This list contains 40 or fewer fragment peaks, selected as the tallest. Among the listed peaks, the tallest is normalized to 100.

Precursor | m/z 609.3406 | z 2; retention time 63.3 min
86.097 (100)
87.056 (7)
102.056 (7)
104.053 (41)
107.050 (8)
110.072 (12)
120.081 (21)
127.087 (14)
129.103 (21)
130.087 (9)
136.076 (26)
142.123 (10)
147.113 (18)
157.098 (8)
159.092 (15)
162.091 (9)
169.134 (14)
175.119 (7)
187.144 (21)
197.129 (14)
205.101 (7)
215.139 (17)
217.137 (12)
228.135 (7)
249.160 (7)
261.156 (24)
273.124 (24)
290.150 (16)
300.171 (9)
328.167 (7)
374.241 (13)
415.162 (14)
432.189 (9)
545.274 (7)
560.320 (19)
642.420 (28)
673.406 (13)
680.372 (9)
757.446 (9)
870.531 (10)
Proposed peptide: [Delta:H(2)C(2)]-QYNIIWLNK
Probability: 0.85
Lower-ranked matches: other, 0.15
Theoretical neutral mass: 1216.6604 Da | Backbone bonds with an ion: 6 of 8 | Measured neutral mass: 1216.667 Da
Fragment assignments: {"86.097": "Imm-L/I", "87.056": "Imm-N", "127.087": "a1", "129.103": "y1-H2O", "130.087": "y1-NH3", "136.076": "Imm-Y", "147.113": "y1", "159.092": "Imm-W", "228.135": "int. NI", "261.156": "y2", "290.150": "a2", "300.171": "int. IW", "374.241": "y3", "415.162": "b3-NH3", "432.189": "b3", "545.274": "b4", "560.320": "y4", "673.406": "y5"}

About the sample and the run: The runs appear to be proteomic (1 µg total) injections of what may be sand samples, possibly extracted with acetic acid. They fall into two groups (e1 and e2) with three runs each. Peptides were produced with trypsin as the protease. Fragmentation | HCD.